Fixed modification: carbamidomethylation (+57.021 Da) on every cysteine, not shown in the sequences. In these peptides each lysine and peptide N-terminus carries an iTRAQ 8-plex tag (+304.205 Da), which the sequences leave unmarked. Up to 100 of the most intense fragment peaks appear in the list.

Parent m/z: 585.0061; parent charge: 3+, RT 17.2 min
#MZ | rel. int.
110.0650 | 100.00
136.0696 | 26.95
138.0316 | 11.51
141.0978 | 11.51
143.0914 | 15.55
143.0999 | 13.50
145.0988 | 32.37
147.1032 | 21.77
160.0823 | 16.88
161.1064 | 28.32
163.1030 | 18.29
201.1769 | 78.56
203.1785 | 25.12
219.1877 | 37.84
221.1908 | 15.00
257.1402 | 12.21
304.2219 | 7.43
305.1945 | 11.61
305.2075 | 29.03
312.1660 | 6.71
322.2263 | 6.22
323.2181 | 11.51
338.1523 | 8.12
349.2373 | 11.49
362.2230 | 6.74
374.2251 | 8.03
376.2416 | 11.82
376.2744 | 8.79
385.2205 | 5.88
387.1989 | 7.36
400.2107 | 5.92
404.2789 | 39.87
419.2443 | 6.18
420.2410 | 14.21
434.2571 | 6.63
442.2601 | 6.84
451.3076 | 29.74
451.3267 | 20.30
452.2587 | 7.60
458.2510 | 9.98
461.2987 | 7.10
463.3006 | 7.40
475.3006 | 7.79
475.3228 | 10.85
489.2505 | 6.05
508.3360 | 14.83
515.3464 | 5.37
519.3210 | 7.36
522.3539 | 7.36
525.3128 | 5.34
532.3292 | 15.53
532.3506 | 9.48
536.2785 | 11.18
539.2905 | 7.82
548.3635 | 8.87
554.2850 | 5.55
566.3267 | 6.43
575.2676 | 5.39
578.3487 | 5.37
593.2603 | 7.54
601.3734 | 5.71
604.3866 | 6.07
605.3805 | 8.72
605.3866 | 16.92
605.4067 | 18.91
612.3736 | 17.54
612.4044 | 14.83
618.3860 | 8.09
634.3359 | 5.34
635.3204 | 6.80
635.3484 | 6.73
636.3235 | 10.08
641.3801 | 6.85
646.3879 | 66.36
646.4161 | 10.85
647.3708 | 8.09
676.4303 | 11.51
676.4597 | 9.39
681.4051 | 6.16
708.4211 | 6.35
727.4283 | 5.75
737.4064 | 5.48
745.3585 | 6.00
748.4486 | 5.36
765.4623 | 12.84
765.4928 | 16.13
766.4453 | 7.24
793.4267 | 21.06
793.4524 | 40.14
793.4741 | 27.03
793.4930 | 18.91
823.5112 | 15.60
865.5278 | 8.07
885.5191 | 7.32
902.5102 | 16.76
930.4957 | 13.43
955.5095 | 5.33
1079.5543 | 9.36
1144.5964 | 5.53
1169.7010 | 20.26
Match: VAGNFHFAPGK
Confidence: confident
Modified residues: only the fixed ones
Formula: C68[13C]14H125N21[15N]2O19
Precursor mass error: +1.8 ppm
Matched intensity: 21%
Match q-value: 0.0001
Species: Arachis hypogaea
Observed mass: 1751.996 Da
Stretches of unproven order: none
Assigned peaks: b1 at 404.2789, y1 at 451.3267, b2 at 475.3228, y2 at 508.3360, b3 at 532.3292, b7²⁺ at 539.2905, y3 at 605.3866, a4 at 618.3860, b4 at 646.3879, y4 at 676.4303, b5 at 793.4524, y5 at 823.5112, a6 at 902.5102, b6 at 930.4957

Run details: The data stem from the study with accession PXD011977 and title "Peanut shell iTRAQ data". The origin of the sample is Arachis hypogaea. Experimental condition: run type: fraction series; material: shell; extract: high-pH reversed-phase peptide fraction; itraq channels: mixed treatment conditions. Digestion of the proteins employed trypsin. Instrument: TripleTOF 5600.